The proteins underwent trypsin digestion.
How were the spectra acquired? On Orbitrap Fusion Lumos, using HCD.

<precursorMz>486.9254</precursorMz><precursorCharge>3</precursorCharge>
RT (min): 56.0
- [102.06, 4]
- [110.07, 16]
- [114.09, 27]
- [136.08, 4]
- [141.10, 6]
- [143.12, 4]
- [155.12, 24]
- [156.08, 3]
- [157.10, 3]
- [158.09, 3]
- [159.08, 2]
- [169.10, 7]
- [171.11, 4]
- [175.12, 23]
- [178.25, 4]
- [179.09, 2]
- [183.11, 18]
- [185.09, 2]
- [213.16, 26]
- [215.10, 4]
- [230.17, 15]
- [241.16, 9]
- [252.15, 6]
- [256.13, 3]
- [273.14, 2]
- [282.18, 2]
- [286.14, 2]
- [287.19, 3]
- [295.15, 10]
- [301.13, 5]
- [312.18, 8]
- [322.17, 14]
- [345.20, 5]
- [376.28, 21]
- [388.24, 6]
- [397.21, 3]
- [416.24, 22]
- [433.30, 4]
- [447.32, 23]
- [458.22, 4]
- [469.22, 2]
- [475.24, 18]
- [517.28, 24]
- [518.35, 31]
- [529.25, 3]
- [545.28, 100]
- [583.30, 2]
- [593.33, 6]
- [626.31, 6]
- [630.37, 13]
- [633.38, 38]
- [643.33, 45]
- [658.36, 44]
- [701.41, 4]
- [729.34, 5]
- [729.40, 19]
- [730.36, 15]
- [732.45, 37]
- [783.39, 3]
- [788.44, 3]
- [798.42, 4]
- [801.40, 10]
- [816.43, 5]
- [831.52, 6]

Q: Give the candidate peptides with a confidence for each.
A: [+229.1629]-GEEIASPAYHR (prob. 99%)

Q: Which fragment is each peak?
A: {"y1": 175.12, "y2": 312.18, "y3": 475.24, "y5": 643.33, "y5^2+": 322.17, "y6": 730.36, "y7": 801.40, "b1": 287.19, "b2": 416.24, "b3": 545.28, "b4": 658.36, "b5": 729.40, "b6": 816.43, "y1-NH3": 158.09, "y2-NH3": 295.15, "y3-NH3": 458.22, "y4-NH3": 529.25, "y5-NH3": 626.31, "y7-H2O": 783.39, "b6-H2O": 798.42, "a2": 388.24, "a3": 517.28, "a4": 630.37, "a5": 701.41, "a6": 788.44, "internal-PA-CO": 141.10, "internal-SP-CO": 157.10, "internal-AS": 159.08, "internal-PA": 169.10, "internal-SP": 185.09, "internal-ASP": 256.13, "internal-YH-CO": 273.14, "internal-YH": 301.13, "internal-PAYH": 469.22, "immonium E": 102.06, "immonium H": 110.07, "immonium Y": 136.08, "tag ion": 230.17}

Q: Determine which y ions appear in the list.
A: y1, y2, y3, y5, y6 and y7.

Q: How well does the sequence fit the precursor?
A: The m/z calculates to 486.9228, so the error is +5.3 ppm.